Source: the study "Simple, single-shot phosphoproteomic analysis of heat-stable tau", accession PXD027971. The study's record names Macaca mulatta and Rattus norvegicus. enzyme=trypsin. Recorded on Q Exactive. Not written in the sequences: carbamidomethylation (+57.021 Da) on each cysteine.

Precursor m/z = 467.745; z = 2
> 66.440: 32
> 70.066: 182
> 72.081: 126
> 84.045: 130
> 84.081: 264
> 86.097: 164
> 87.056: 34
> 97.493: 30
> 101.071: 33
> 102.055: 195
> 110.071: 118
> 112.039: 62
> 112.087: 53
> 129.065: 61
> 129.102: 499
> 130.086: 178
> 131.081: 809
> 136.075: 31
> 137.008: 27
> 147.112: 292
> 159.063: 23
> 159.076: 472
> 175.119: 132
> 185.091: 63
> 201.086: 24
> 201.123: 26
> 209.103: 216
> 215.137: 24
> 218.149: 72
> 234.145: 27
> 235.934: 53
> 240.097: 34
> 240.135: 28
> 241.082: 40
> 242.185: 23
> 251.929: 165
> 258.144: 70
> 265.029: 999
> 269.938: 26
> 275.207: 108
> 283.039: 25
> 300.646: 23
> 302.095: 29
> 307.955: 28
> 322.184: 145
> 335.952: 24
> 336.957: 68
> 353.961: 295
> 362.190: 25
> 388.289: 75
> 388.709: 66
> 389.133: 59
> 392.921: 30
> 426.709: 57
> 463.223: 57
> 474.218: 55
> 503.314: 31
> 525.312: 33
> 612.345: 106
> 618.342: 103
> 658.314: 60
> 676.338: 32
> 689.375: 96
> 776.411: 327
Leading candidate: SASADDIKK (99%)
Modified residues: none; Elemental formula: C38H67N11O16; Monoisotopic mass: 933.4767 Da; Measured neutral mass: 933.475 Da
Annotated peaks: 131.081 = a2, 129.102 = y1-H2O, 159.076 = b2, 776.411 = y7, 147.112 = y1, 84.081 = imm(K-NH3), 130.086 = y1-NH3, 86.097 = imm(L/I), 275.207 = y2, 618.342 = y5, 689.375 = y6, 388.289 = y3, 388.709 = y7++, 503.314 = y4, 302.095 = internal-ADD